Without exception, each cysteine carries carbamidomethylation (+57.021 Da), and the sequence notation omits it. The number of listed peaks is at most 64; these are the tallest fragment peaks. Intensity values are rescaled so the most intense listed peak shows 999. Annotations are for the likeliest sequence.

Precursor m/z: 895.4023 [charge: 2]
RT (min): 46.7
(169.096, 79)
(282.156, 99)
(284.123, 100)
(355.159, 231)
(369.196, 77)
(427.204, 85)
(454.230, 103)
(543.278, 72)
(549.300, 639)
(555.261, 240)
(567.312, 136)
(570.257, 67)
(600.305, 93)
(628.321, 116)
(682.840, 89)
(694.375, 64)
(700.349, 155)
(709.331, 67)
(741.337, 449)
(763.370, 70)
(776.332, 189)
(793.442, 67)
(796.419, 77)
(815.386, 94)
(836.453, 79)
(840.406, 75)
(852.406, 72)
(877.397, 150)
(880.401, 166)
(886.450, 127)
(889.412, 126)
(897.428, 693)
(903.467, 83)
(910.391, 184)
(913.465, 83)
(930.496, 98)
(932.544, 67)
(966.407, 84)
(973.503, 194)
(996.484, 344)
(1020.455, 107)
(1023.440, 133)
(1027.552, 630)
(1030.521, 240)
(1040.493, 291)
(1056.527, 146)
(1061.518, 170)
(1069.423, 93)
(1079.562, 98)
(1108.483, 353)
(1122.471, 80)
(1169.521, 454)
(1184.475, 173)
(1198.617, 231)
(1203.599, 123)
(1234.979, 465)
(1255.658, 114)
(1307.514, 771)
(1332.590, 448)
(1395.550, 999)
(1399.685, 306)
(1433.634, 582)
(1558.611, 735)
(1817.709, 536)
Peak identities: 570.26 [y4] | 796.42 [y6] | 1040.49 [y8] | 1169.52 [y9] | 1332.59 [y10] | 1433.63 [y11] | 1023.44 [y8-NH3]
Assignment: ASPTTYEEDLIEYMK
Chance of being right: 0.90
Mods: none
Chemical formula: C79H120N16O29S
Mass error: -12.7 ppm
Intensity explained: 14%
Bond coverage: 6 of 14
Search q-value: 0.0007
Measured neutral mass: 1788.790 Da
Order not shown by the fragments: A1-T4, E8-D9, E12-K15

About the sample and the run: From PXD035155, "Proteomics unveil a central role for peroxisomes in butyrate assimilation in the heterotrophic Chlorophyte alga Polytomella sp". The biological material was derived from Polytomella sp. SAG 198.80. Conditions of this sample: strain: SAG 198.80; material: cells; medium: HAP medium with acetate (1 gC/L); time: exponential growth phase. Proteolysis: trypsin. Data were collected on Q Exactive HF.